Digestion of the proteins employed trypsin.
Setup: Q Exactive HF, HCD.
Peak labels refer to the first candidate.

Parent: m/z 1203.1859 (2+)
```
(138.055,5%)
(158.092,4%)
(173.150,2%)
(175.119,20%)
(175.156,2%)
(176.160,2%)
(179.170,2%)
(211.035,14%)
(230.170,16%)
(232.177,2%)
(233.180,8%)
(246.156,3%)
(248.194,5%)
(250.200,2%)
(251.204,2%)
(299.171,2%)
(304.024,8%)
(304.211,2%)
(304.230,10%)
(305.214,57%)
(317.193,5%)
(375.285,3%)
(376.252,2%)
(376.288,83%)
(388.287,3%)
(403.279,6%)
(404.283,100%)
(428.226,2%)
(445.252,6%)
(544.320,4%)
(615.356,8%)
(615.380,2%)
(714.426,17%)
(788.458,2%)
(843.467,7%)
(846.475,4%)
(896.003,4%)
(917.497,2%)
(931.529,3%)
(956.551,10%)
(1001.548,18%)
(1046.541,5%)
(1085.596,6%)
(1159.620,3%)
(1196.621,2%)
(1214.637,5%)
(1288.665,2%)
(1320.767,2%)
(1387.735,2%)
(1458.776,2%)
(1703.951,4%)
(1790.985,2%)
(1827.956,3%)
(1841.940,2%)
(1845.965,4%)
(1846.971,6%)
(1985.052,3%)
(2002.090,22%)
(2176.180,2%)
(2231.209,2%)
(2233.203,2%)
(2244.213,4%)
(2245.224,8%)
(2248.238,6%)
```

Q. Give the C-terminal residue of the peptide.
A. R = arginine.

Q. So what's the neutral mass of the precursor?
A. Result 2404.357 Da; calc: (m/z − 1.00728) × 2.

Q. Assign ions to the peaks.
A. 175.119 = y1, 246.156 = y2, 317.193 = y3, 445.252 = y4, 544.320 = y5, 615.356 = y6, 714.426 = y7, 843.467 = y8, 956.551 = y9, 1085.596 = y10, 1214.637 = y11, 1703.951 = y13, 2002.090 = y16, 1001.548 = y16++, 404.283 = b1, 615.380 = b3, 1320.767 = b7, 846.475 = b10++, 896.003 = b11++, 931.529 = b12++, 158.092 = y1-NH3, 428.226 = y4-NH3, 1196.621 = y11-H2O, 1985.052 = y16-NH3, 376.288 = a1, 299.171 = internal AVQ, 788.458 = internal PNSGK[TMTpro], 917.497 = internal PNSGK[TMTpro]E, 305.214 = whole tag

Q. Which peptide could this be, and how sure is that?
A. [TMTpro]-VPNSGK[TMTpro]EEIEVAVQAAR [99%]

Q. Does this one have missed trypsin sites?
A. 1 (after K6).

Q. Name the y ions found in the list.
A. y1, y2, y3, y4, y5, y6, y7, y8, y9, y10, y11, y13 and y16.

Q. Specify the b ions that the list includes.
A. b1, b3, b7, b10, b11 and b12.